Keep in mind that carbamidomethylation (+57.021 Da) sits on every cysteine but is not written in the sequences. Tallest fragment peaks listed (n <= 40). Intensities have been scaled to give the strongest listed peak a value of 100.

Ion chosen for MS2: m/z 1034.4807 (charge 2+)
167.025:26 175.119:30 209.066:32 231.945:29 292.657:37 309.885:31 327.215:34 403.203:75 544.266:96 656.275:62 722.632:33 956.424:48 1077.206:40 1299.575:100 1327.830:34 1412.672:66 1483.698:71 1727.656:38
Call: CSLSHAITLEFYQDGNGR
Certainty: strong, 90%
Modified residues: only the fixed ones
Elemental formula: C88H134N26O30S
Order not fixed by the main ion series: C1-H5, T8-E10, F11-D14, G15-G17
Fragment ions: 175.119 [y(1)] | 403.203 [y(4)] | 656.275 [b(6)] | 956.424 [y(8)] | 1299.575 [y(11)] | 1412.672 [y(12)] | 1483.698 [y(13)]

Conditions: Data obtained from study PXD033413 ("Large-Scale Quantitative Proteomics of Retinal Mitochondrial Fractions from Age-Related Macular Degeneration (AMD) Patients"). Sample source (organism): Homo sapiens. Digestion enzyme: trypsin. Analysis was carried out on Orbitrap Fusion Lumos.